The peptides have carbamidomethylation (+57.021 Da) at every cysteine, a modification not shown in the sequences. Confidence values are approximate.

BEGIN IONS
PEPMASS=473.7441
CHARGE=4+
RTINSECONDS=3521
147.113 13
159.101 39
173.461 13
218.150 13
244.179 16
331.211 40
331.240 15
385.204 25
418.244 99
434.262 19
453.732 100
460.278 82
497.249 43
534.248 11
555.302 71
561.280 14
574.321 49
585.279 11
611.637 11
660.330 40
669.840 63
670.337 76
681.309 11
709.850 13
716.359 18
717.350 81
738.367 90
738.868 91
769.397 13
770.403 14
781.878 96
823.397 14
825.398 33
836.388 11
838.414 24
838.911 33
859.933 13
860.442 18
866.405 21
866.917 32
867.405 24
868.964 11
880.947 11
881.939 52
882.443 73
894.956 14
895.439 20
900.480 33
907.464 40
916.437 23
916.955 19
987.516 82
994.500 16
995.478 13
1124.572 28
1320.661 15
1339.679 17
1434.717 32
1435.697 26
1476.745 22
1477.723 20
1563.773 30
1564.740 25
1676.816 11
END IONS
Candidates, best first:
#1 SILENTPQSHVDHSSLK (99%)
Error: +2.0 ppm
Intensity explained: 74%
Bond coverage: 13 of 16
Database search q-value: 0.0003
Stretches of unproven order: L3-E4, T6-P7, V11-D12
Peaks accounted for: y1 at 147.113 | c2 at 218.150 | z2 at 244.179 | z3 at 331.211 | z7^2+ at 385.204 | z4 at 418.244 | y4 at 434.262 | z8^2+ at 453.732 | c4 at 460.278 | z9^2+ at 497.249 | z5 at 555.302 | z10^2+ at 561.280 | c5 at 574.321 | z12^2+ at 660.330 | c12^2+ at 669.840 | c12^2+ 13C at 670.337 | z13^2+ at 717.350 | c13^2+ at 738.367 | c13^2+ 13C at 738.868 | z7 at 769.397 | z7+H at 770.403 | c14^2+ at 781.878 | c15^2+ at 825.398 | z15^2+ at 838.414 | z15^2+ 13C at 838.911 | c16^2+ at 881.939 | c16^2+ 13C at 882.443 | z16^2+ at 894.956 | c8 at 900.480 | z8+H at 907.464 | c9 at 987.516 | z9+H at 994.500 | c10 at 1124.572 | z12+H at 1320.661

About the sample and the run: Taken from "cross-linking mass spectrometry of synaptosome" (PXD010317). The sample was obtained from Mus musculus. Recorded for this sample: run type: fraction series; strain: C57BL/6; material: cerebellum; extract: synaptosome fraction; treatment: DSSO cross-linking; fraction: SCX fraction 18. Digested with trypsin. The measurements used LTQ Orbitrap Elite as the mass spectrometer and ETD for fragmentation.